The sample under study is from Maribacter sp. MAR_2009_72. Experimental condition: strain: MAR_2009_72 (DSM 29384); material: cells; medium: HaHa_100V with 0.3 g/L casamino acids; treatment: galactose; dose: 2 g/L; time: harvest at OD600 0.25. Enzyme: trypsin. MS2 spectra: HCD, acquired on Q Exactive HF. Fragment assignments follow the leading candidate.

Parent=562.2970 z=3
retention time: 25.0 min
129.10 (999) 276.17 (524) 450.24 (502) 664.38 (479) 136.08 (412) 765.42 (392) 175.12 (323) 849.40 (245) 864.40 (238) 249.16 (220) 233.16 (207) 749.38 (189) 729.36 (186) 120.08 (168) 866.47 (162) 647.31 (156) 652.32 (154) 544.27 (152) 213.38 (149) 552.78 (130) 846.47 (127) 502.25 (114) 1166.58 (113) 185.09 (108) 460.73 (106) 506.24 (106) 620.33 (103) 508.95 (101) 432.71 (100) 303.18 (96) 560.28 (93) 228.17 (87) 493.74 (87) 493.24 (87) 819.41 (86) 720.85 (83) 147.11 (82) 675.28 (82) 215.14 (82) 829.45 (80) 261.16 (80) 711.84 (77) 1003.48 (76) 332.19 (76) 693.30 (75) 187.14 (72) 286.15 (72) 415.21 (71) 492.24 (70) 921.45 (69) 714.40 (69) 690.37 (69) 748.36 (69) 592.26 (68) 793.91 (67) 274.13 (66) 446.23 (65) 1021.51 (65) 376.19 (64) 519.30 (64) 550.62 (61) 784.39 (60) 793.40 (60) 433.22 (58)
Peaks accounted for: 175.12: y1, 303.18: y2, 450.24: y3, 664.38: y5, 765.42: y6, 866.47: y7, 1166.58: y10, 652.32: y11++, 729.36: y13++, 793.40: y14++, 228.17: b2, 519.30: b5, 690.37: b7, 819.41: b8, 460.73: b9++, 1021.51: b10, 286.15: y2-NH3, 433.22: y3-NH3, 720.85: y13-NH3++, 784.39: y14-H2O++, 1003.48: b10-H2O, 502.25: b10-H2O++, 552.78: b11-H2O++, 120.08: Imm-F
Likeliest peptide: VKGPHGNETTTLFQR
Confidence: very high
Not ruled out: none in contention
Theoretical neutral mass: 1683.8693 Da
Precursor error: -0.1 ppm
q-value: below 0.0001
Order not fixed by the main ion series: G3-P4, G6-N7, T11-L12